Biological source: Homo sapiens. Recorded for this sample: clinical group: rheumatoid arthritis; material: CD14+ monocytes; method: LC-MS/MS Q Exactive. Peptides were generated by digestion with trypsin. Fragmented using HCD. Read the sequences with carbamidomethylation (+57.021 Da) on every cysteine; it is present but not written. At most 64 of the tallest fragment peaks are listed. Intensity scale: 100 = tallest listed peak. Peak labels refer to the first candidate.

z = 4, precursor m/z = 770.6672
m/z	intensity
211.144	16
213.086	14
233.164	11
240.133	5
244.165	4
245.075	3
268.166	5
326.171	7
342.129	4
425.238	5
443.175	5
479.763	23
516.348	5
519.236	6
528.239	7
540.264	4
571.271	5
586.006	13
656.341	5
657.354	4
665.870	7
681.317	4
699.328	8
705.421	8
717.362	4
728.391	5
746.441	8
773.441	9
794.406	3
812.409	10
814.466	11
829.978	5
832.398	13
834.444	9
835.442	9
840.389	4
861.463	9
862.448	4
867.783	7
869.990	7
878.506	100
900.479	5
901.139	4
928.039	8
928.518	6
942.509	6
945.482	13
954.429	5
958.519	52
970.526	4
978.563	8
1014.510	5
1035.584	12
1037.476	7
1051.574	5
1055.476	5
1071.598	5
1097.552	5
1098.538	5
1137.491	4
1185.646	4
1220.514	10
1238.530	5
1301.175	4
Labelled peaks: 705.421 y6, 665.870 y12++, 773.441 y14++, 829.978 y15++, 878.506 y16++, 586.006 y16+++, 928.039 y17++, 978.563 y18++, 1035.584 y19++, 1185.646 y22++, 900.479 y25+++, 970.526 y27+++, 268.166 b3, 657.354 y12-NH3++, 869.990 y16-NH3++, 326.171 int(PID), 425.238 int(PLVD), 540.264 int(PLVDD)
Sequence: GLPLVDDGGWNTVPISKGSRPIDTSRLTK
Certainty: fairly confident
PTMs: none; Molecular formula: C135H223N39O43; Theoretical neutral mass: 3078.6462 Da; Precursor mass error: -2.1 ppm; Cleavages seen: 12 of 28; Protein match: Eukaryotic translation initiation factor 4 gamma 1 (EIF4G1, Q04637); Residues: 1043-1071; Species: Homo sapiens; Measured neutral mass: 3078.640 Da; Order taken from the database: G1-L2, V5-D7, G8-W10, S16-K17, G18-D23, T24-K29